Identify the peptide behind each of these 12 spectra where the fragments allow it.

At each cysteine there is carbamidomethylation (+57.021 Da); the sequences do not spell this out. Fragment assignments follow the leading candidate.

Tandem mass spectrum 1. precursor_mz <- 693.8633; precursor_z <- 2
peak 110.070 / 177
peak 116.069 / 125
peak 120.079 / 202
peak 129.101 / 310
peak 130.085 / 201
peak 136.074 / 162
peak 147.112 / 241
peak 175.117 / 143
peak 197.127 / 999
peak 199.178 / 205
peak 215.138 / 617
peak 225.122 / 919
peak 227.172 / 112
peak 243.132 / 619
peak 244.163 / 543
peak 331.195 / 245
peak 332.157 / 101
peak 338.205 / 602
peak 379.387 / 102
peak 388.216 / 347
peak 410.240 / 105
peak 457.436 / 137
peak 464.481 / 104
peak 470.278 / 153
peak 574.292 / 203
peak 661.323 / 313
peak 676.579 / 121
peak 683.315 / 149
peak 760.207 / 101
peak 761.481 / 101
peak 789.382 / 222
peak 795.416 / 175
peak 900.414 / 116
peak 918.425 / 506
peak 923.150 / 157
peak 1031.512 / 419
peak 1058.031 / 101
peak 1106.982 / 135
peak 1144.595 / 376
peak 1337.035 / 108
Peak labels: y1 at 147.112 | y2 at 244.163 | y3 at 331.195 | y4 at 388.216 | y5 at 574.292 | y6 at 661.323 | y7 at 789.382 | y8 at 918.425 | y9 at 1031.512 | y10 at 1144.595 | b2 at 243.132 | y1-H2O at 129.101 | y1-NH3 at 130.085 | y8-H2O at 900.414 | b2-H2O at 225.122 | b3-H2O at 338.205 | b7-H2O at 795.416 | a1 at 116.069 | a2 at 215.138 | II-CO internal at 199.178 | II internal at 227.172
Proposed peptide: [+42.0106]-TVIIEQSWGSPK, probability 0.90
Precursor error: -5.1 ppm; Organism: Homo sapiens; Precursor neutral mass: 1385.712 Da

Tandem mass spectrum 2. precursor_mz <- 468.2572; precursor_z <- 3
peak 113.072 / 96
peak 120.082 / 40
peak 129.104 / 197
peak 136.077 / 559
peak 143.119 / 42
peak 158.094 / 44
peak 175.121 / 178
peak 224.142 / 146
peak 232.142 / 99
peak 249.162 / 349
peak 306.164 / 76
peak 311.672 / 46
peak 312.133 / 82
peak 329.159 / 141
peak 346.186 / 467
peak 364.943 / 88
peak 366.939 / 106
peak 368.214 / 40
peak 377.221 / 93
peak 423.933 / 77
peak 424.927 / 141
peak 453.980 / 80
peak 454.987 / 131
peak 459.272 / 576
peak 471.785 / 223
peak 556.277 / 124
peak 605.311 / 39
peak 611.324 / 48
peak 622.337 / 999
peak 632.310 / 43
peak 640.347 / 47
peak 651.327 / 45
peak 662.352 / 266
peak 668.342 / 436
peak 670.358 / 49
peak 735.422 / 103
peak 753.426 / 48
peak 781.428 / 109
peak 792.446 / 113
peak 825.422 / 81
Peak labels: y1 at 175.121 | y2 at 232.142 | y3 at 346.186 | y4 at 459.272 | y5 at 622.337 | y5²⁺ at 311.672 | y6 at 735.422 | y6²⁺ at 368.214 | y7 at 792.446 | b6 at 611.324 | b6²⁺ at 306.164 | b7 at 668.342 | b8 at 781.428 | y1-NH3 at 158.094 | y3-NH3 at 329.159 | y5-NH3 at 605.311 | b2-H2O at 224.142 | a7 at 640.347 | Y immonium at 136.077
Proposed peptide: [+42.0106]-AKPTGNGIYINGR, probability 0.99
Precursor error: +9.5 ppm; Organism: Homo sapiens; Precursor neutral mass: 1401.750 Da

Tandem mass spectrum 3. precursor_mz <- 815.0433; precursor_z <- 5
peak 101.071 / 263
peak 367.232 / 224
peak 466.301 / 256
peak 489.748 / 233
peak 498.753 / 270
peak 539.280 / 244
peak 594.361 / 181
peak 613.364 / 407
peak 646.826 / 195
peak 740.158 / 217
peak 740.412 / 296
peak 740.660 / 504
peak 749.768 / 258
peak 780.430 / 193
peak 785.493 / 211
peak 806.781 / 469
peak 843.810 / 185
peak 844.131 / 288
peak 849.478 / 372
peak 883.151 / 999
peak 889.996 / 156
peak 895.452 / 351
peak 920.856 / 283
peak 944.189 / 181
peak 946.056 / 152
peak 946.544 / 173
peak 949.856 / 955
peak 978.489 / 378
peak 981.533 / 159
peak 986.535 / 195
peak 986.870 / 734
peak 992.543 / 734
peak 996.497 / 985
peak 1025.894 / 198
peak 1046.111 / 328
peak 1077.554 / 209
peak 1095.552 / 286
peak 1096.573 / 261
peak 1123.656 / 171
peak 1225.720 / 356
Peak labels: y7 at 785.493 | y11 at 1225.720 | y11²⁺ at 613.364 | y17²⁺ at 946.056 | y21²⁺ at 1123.656 | y23³⁺ at 806.781 | y24³⁺ at 849.478 | y25³⁺ at 883.151 | y26³⁺ at 920.856 | y27³⁺ at 949.856 | y28³⁺ at 992.543 | b4 at 367.232 | b5 at 466.301 | b6 at 594.361 | b8 at 780.430 | b9 at 895.452 | b10 at 996.497 | b11 at 1095.552 | b10-H2O at 978.489 | b11-H2O at 1077.554 | Q immonium at 101.071
Proposed peptide: VPVAVQGEDTVQSLTQGDGVAKLSINTHPSQKPLSITVR isolated at M+1, probability 0.80 or VPVAVQGEDTVQSLTQGDGVAKLSIN[+0.9840]THPSQKPLSITVR, probability 0.10
Organism: Homo sapiens; Precursor neutral mass: 4070.180 Da (M+1 peak)

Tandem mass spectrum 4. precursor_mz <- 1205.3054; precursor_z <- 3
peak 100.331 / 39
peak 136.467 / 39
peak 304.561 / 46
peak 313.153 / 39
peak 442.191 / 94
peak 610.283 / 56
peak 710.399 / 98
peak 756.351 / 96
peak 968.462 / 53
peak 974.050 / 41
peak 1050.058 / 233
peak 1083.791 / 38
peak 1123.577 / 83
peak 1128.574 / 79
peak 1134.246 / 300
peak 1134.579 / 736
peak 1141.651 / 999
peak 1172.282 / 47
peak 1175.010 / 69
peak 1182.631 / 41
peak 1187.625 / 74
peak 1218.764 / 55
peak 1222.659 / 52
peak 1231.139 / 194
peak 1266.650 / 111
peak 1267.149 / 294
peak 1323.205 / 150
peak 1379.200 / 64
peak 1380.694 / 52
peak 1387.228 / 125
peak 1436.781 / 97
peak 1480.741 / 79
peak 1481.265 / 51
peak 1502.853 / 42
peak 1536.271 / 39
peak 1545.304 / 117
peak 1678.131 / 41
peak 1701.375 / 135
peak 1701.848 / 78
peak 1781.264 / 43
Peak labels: y7 at 710.399 | y21²⁺ at 1050.058 | y22²⁺ at 1123.577 | y23²⁺ at 1187.625 | y24²⁺ at 1231.139 | y25²⁺ at 1266.650 | y26²⁺ at 1323.205 | y27²⁺ at 1387.228 | y28²⁺ at 1436.781 | y33³⁺ at 1134.246 | b30²⁺ at 1536.271 | PSQE internal at 442.191 | y33³⁺ isotope at 1134.579 | y25²⁺ isotope at 1267.149
Proposed peptide: VIPSQESVQLASQFPGAITLTHSGGHFIPAAAPQR isolated at M+1, probability 0.70 or VIPSQ[+0.9840]ESVQLASQFPGAITLTHSGGHFIPAAAPQR, probability 0.15
Organism: Homo sapiens; Precursor neutral mass: 3612.894 Da (M+1 peak)

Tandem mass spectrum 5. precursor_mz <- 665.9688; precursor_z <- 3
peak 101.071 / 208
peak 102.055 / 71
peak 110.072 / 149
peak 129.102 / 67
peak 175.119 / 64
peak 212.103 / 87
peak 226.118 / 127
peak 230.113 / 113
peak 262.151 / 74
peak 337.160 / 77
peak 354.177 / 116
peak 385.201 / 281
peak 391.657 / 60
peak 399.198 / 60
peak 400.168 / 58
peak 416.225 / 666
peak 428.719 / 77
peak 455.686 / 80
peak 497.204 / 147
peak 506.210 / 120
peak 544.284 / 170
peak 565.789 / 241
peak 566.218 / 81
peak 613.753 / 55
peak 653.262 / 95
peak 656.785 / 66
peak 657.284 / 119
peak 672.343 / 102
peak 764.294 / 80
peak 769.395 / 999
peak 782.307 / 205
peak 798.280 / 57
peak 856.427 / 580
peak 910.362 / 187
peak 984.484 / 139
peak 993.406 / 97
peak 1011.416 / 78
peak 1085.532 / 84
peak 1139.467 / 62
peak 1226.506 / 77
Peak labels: y1 at 175.119 | y2 at 262.151 | y4 at 416.225 | y5 at 544.284 | y6 at 672.343 | y7 at 769.395 | y7²⁺ at 385.201 | y8 at 856.427 | y8²⁺ at 428.719 | y9 at 984.484 | y10 at 1085.532 | b3 at 337.160 | b6 at 653.262 | b7 at 782.307 | b7²⁺ at 391.657 | b8 at 910.362 | b8²⁺ at 455.686 | b9 at 1011.416 | b9²⁺ at 506.210 | b10 at 1139.467 | b11 at 1226.506 | b11²⁺ at 613.753 | y4-NH3 at 399.198 | b7-H2O at 764.294 | b9-H2O at 993.406 | b9-H2O²⁺ at 497.204 | QT-H2O internal at 212.103 | PQ internal at 226.118 | QT internal at 230.113 | PQQ internal at 354.177 | Q immonium at 101.071 | E immonium at 102.055 | H immonium at 110.072
Proposed peptide: AQHNDSEQTQSPQQPGSR isolated at M+1, probability 0.90
Organism: Homo sapiens; Precursor neutral mass: 1994.885 Da (M+1 peak)

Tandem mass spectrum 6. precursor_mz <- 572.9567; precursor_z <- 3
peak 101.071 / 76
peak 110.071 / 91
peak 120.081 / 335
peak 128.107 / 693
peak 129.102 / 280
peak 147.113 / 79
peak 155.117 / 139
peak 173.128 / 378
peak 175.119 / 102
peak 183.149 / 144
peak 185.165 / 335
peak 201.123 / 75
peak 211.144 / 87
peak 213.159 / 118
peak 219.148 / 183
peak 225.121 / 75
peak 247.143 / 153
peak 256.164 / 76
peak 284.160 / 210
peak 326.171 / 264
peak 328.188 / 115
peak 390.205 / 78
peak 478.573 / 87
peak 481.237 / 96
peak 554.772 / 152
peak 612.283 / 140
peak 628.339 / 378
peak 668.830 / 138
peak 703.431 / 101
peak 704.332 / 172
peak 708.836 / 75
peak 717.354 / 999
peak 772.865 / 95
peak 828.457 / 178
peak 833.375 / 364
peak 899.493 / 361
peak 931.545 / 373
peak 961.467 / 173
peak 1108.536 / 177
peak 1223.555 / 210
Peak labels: y1 at 175.119 | y3 at 390.205 | y6 at 704.332 | y7 at 833.375 | y8 at 961.467 | y8²⁺ at 481.237 | y9 at 1108.536 | y9²⁺ at 554.772 | y10 at 1223.555 | y10²⁺ at 612.283 | y11²⁺ at 668.830 | y12²⁺ at 717.354 | y12³⁺ at 478.573 | b2 at 284.160 | y12-NH3²⁺ at 708.836 | y13-NH3²⁺ at 772.865 | a1 at 128.107 | a2 at 256.164 | PL-CO internal at 183.149 | PL internal at 211.144 | PLD internal at 326.171 | Q immonium at 101.071 | F immonium at 120.081
Proposed peptide: [+42.0106]-LQPLDFKENAEQSR, probability 0.99
Precursor error: +0.2 ppm; Organism: Homo sapiens; Precursor neutral mass: 1715.848 Da

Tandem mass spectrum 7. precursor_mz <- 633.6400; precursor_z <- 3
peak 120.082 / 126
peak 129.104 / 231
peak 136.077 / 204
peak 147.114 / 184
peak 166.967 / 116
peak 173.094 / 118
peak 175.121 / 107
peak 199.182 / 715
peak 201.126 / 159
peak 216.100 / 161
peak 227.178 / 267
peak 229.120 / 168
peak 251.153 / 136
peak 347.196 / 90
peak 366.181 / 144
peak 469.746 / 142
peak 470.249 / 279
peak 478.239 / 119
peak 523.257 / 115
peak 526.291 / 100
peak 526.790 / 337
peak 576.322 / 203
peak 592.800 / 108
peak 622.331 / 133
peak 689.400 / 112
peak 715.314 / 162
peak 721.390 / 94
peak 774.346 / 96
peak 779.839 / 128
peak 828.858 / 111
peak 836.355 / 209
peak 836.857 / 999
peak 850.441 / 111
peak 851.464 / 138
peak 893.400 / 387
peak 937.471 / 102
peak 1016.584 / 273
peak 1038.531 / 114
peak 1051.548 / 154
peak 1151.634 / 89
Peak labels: y1 at 147.114 | y3 at 347.196 | y4 at 478.239 | y11²⁺ at 715.314 | y12²⁺ at 779.839 | y13²⁺ at 836.857 | y14²⁺ at 893.400 | b2 at 227.178 | y1-H2O at 129.104 | a2 at 199.182 | Y immonium at 136.077
Proposed peptide: ILNEMRDQ[+0.9840]YEKMAEK, probability 0.90 or ILN[+0.9840]EMRDQYEKMAEK, probability 0.05
Precursor error: +3.6 ppm; Precursor neutral mass: 1897.898 Da

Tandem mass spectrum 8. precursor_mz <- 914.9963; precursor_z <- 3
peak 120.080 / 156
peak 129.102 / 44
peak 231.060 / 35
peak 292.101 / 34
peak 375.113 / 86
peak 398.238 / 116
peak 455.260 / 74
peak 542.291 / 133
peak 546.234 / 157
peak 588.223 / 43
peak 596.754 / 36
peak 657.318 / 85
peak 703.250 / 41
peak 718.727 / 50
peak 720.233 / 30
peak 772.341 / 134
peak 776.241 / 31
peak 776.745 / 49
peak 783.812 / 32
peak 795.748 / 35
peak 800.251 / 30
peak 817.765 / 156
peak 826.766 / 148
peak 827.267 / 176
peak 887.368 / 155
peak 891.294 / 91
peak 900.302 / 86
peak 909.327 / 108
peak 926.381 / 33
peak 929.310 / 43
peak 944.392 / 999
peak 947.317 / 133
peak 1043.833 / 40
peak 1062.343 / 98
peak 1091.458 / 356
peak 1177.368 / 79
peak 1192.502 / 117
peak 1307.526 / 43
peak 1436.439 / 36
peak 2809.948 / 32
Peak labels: y4 at 398.238 | y5 at 455.260 | y6 at 542.291 | y7 at 657.318 | y8 at 772.341 | y9 at 887.368 | y10 at 944.392 | y11 at 1091.458 | y11²⁺ at 546.234 | y12 at 1192.502 | y12²⁺ at 596.754 | y13 at 1307.526 | y16²⁺ at 783.812 | b6 at 588.223 | b7 at 703.250 | b9 at 947.317 | b10 at 1062.343 | b11 at 1177.368 | b14 at 1436.439 | b14²⁺ at 718.727 | b15²⁺ at 776.241 | b16²⁺ at 826.766 | b17²⁺ at 900.302 | b20²⁺ at 1043.833 | y1-H2O at 129.102 | y10-H2O at 926.381 | b9-H2O at 929.310 | b16-H2O²⁺ at 817.765 | b17-H2O²⁺ at 891.294 | precursor-NH3³⁺ at 909.327 | DD internal at 231.060 | DDSG internal at 375.113 | F immonium at 120.080 | b15²⁺ isotope at 776.745 | b16²⁺ isotope at 827.267
Proposed peptide: GGDDKDDDEDDSGDDTFGDDDSGPGPK, probability 0.99
Precursor error: -5.0 ppm; Organism: Homo sapiens; Precursor neutral mass: 2741.967 Da

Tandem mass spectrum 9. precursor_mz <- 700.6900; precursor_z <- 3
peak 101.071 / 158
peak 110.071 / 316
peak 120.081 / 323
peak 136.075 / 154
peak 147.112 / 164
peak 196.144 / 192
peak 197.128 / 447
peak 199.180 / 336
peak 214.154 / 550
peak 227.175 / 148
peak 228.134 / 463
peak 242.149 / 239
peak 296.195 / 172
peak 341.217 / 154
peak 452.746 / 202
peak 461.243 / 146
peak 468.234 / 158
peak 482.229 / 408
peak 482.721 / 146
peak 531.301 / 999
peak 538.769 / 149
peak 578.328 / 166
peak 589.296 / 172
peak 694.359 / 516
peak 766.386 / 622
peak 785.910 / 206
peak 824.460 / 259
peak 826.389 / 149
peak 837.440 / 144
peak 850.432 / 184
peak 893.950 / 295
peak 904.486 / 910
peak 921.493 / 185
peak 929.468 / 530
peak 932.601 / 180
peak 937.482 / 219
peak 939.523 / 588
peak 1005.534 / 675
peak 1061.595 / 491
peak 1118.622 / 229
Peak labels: y1 at 147.112 | y5 at 578.328 | y8 at 904.486 | y8²⁺ at 452.746 | y9 at 1005.534 | y10 at 1118.622 | y14²⁺ at 785.910 | y15²⁺ at 850.432 | y16²⁺ at 893.950 | y17²⁺ at 929.468 | b2 at 242.149 | b8-H2O at 826.389 | b9-H2O²⁺ at 482.229 | b9-NH3²⁺ at 482.721 | b10-H2O²⁺ at 538.769 | b11-H2O²⁺ at 589.296 | a1 at 101.071 | a2 at 214.154 | precursor-H2O³⁺ at 694.359 | NI internal at 228.134 | H immonium at 110.071 | F immonium at 120.081
Proposed peptide: QLASEDISHITPTQGFNIK isolated at M+1, probability 0.55 or Q[+0.9840]LASEDISHITPTQGFNIK, probability 0.30
Organism: Homo sapiens; Precursor neutral mass: 2099.048 Da (M+1 peak)

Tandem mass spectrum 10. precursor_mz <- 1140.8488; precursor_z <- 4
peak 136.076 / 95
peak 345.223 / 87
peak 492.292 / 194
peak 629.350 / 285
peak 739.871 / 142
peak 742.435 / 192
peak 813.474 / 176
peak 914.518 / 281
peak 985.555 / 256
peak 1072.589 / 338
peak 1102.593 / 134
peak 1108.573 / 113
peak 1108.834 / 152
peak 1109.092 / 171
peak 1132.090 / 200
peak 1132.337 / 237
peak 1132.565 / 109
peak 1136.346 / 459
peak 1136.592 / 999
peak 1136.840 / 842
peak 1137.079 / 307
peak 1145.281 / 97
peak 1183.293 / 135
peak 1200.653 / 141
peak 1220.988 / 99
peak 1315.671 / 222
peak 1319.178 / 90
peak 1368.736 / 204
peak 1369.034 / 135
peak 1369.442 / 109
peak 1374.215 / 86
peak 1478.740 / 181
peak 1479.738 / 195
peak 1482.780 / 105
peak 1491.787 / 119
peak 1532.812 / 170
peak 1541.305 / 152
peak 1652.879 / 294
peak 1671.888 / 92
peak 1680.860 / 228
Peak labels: y3 at 345.223 | y4 at 492.292 | y5 at 629.350 | y6 at 742.435 | y7 at 813.474 | y8 at 914.518 | y9 at 985.555 | y10 at 1072.589 | y11 at 1200.653 | y12 at 1315.671 | y13 at 1478.740 | y13²⁺ at 739.871 | y24²⁺ at 1368.736 | b26²⁺ at 1491.787 | b27²⁺ at 1541.305 | b24-NH3²⁺ at 1374.215 | b26-H2O²⁺ at 1482.780 | b27-NH3²⁺ at 1532.812 | precursor-NH3⁴⁺ at 1136.346 | Y immonium at 136.076 | precursor-NH3⁴⁺ isotope at 1136.592 | precursor-NH3⁴⁺ 2nd isotope at 1136.840 | y13 isotope at 1479.738
Proposed peptide: EPTESTQQLNKPEVLEVTLNRPFLFAVYDQSATALHFLGR isolated at M+1, probability 0.90
Organism: Homo sapiens; Precursor neutral mass: 4559.366 Da (M+1 peak)

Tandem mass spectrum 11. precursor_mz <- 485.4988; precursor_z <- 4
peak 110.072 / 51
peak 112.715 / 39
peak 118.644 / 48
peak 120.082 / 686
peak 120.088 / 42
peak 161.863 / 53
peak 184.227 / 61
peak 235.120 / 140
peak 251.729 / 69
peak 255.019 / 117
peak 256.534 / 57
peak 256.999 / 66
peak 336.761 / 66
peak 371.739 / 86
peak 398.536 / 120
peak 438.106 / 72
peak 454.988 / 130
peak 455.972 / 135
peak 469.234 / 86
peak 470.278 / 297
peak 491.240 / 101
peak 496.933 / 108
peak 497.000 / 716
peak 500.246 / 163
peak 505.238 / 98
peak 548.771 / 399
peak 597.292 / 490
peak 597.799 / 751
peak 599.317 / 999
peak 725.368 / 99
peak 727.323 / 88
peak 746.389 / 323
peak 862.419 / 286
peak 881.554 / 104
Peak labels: y6 at 725.368 | y7 at 862.419 | y8²⁺ at 500.246 | y9²⁺ at 548.771 | y10²⁺ at 597.292 | y10³⁺ at 398.536 | b4 at 470.278 | b5 at 599.317 | b6 at 746.389 | y8-H2O²⁺ at 491.240 | PH internal at 235.120 | PPHH internal at 469.234 | H immonium at 110.072 | F immonium at 120.082
Proposed peptide: RLEAEFPPHHSQSTFR, probability 0.90
Precursor error: +8.5 ppm; Organism: Homo sapiens; Precursor neutral mass: 1937.966 Da

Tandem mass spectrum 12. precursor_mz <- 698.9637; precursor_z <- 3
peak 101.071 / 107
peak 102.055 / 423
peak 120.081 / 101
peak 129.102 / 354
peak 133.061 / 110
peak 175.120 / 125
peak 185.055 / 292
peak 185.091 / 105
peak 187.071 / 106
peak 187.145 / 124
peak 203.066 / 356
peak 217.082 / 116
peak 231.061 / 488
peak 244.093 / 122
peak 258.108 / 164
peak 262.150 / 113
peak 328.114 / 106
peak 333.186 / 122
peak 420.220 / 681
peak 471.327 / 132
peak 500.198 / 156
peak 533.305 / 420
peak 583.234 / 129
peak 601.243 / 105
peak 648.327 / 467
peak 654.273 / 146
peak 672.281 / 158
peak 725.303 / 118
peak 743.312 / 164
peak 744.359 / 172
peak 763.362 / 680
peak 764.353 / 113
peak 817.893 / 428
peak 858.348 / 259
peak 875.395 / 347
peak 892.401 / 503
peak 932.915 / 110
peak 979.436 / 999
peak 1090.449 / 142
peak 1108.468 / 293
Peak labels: y1 at 175.120 | y2 at 262.150 | y3 at 333.186 | y4 at 420.220 | y5 at 533.305 | y6 at 648.327 | y7 at 763.362 | y8 at 892.401 | y9 at 979.436 | y10 at 1108.468 | b2 at 185.091 | b5 at 500.198 | b6 at 601.243 | b7 at 672.281 | b8 at 743.312 | b9 at 858.348 | y10-H2O at 1090.449 | b6-H2O at 583.234 | b7-H2O at 654.273 | b8-H2O at 725.303 | AD internal at 187.071 | DD-CO internal at 203.066 | ES internal at 217.082 | DD internal at 231.061 | DQ internal at 244.093 | QE internal at 258.108 | Q immonium at 101.071 | E immonium at 102.055
Proposed peptide: SPDEATAADQESEDDLSASR isolated at M+1, probability 0.90
Organism: Homo sapiens; Precursor neutral mass: 2093.869 Da (M+1 peak)

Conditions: The sample under study is from Homo sapiens. Protease used: trypsin. The fragments were produced by HCD.